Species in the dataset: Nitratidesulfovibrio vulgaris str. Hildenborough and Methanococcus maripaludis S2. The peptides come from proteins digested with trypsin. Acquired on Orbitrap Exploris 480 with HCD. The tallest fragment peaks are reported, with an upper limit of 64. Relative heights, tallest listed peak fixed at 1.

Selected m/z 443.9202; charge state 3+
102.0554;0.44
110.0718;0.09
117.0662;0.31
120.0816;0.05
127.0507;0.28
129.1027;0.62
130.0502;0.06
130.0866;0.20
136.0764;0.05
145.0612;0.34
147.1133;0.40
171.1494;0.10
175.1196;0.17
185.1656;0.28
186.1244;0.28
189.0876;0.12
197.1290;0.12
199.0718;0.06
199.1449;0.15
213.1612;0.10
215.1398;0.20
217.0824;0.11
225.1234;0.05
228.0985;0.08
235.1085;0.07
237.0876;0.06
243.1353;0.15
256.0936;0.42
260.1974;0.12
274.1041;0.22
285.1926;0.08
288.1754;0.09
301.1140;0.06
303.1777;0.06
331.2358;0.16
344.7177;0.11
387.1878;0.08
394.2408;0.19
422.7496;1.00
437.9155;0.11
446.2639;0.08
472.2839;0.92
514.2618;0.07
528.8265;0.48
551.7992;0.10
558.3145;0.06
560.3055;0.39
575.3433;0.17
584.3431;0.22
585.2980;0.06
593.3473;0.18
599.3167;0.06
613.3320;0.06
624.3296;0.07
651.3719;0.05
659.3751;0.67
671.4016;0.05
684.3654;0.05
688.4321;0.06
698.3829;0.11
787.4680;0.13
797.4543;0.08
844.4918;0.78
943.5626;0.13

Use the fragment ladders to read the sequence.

The neutral mass of the precursor (m/z 443.9202, 3+) is 1328.739 Da.

y series, C-terminal end first, starting from the mass of water plus a proton (19.018):
y1 147.1133: +128.0955 = K
y2 260.1974: +113.0841 = L/I
y3 331.2358: +71.0384 = A
y4 446.2639: +115.0281 = D
y5 560.3055: +114.0416 = N
y6 659.3751: +99.0696 = V
y7 787.4680: +128.0929 = K
y8 844.4918: +57.0238 = G
y9 943.5626: +99.0708 = V
Delta mass, final y ion to intact peptide (MH+): 386.18 = unidentified residues

b ladder (N-terminus first), start = proton (1.007):
b2 145.0612: +144.0539 = a gap consistent with G + S
b3 274.1041: +129.0429 = E
b4 387.1878: +113.0837 = L/I

These singly charged ions give only part of the sequence: <144.0539>ELVGKVNDALK. Mass does not tell L from I, so L stands for either.

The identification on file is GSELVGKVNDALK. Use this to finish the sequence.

GS accounts for the 144.0539 gap (calc. 144.053).
Total: 1328.730 Da calculated, 1328.739 Da from the precursor.

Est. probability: 0.99
Identified fragments:
ion	m/z
y1	147.1133
y2	260.1974
y3	331.2358
y4	446.2639
y5	560.3055
y6	659.3751
y7	787.4680
y7^2	394.2408
y8	844.4918
y8^2	422.7496
y9	943.5626
y9^2	472.2839
y10^2	528.8265
y11^2	593.3473
b2	145.0612
b3	274.1041
b4	387.1878
y1-H2O	129.1027
y1-NH3	130.0866
y11-H2O^2	584.3431
b2-H2O	127.0507
b3-H2O	256.0936
a2	117.0662
precursor-H2O^3	437.9155
int LV-CO	185.1656
int GK	186.1244
int SE-CO	189.0876
int SE-H2O	199.0718
int LV	213.1612
int EL-CO	215.1398
int SE	217.0824
int EL-H2O	225.1234
int EL	243.1353
int VGK	285.1926
int NDA	301.1140
Imm-E	102.0554